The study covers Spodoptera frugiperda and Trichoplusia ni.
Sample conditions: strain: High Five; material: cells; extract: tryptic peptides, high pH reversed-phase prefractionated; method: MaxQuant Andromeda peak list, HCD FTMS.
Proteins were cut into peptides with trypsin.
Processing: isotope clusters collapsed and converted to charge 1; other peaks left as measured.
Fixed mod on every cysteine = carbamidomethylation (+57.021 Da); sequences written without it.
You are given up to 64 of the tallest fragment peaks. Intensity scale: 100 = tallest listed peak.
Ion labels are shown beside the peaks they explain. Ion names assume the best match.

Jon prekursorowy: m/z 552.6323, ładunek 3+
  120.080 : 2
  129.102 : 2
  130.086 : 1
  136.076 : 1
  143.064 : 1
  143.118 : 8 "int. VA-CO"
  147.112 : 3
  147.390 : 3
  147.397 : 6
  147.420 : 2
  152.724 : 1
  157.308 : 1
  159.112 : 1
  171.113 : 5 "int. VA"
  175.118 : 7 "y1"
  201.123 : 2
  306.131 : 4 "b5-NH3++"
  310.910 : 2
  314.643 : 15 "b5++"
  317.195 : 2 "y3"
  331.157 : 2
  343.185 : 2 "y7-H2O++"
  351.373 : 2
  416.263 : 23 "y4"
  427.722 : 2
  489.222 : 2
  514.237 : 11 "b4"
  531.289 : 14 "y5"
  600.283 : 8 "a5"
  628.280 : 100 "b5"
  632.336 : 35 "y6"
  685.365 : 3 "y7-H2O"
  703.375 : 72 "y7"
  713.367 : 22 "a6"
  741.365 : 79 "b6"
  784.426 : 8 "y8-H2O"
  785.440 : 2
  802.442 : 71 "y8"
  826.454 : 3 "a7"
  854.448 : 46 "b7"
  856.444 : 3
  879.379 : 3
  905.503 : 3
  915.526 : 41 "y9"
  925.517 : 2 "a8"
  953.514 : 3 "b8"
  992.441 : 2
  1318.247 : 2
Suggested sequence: RNENNILVATDVAAR
Assignment confidence: confident
Also possible: none in contention
PTMs: none
Elemental formula: C68H118N24O24
Calculated monoisotopic mass: 1654.8751 Da
Precursor error: -0.0 ppm
Explained intensity: 92%
Cleavages seen: 10 of 14
Order taken from the database: R1-N4